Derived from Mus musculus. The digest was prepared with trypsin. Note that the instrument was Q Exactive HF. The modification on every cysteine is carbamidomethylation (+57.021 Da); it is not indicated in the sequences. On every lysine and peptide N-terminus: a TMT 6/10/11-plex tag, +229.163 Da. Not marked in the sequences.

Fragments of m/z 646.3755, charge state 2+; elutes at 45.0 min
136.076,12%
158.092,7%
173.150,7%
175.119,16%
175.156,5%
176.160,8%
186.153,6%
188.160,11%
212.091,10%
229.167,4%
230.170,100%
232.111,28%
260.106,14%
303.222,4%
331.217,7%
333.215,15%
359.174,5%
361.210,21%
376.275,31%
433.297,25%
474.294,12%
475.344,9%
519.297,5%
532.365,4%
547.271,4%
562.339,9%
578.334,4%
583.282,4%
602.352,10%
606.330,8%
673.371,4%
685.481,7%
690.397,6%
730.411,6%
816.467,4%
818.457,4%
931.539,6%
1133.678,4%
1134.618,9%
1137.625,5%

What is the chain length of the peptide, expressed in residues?
Its length is 7 residues.

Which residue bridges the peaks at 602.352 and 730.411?
The residue matching the gap of 128.059 is glutamine (Q), residue mass 128.059.

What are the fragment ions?
230.170 tag ion
333.215 a1
361.210 b1
376.275 y1
433.297 y2
474.294 b2
562.339 y3
602.352 b3
673.371 y4-NH3
690.397 y4
730.411 b4
818.457 y5
931.539 y6

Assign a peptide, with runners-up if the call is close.
#1 MLQQEGK, probability 99%
Probable co-eluting peptide: TSTSPIVK/2 at m/z 645.90, with y2 475.344, b3 519.297, b4 606.330, y4 685.481, b6 816.467